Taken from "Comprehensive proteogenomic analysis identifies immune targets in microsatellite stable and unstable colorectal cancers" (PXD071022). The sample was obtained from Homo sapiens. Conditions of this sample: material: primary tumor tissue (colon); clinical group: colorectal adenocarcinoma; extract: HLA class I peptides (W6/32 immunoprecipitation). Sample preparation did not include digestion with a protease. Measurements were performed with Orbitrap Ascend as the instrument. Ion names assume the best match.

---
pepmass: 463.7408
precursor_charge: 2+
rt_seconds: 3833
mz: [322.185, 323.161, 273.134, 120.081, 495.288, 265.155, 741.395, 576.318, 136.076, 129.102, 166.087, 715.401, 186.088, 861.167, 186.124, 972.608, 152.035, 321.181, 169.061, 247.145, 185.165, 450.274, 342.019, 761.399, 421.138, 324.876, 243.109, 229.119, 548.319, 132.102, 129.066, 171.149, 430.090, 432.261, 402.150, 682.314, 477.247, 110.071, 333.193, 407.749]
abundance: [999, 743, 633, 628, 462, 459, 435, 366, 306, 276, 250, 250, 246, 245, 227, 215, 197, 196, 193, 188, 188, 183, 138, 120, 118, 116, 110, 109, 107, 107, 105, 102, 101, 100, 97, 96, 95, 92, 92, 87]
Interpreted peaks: y1 166.087, y2 265.155, y4 450.274, y7 741.395, b2 186.088, b3 243.109, b8 761.399, y2-18 247.145, y4-18 432.261, b2-17 169.061, FGK internal 333.193, F immonium 120.081
Match: GQGSFGKVF, probability 0.99
Intensity explained: 31%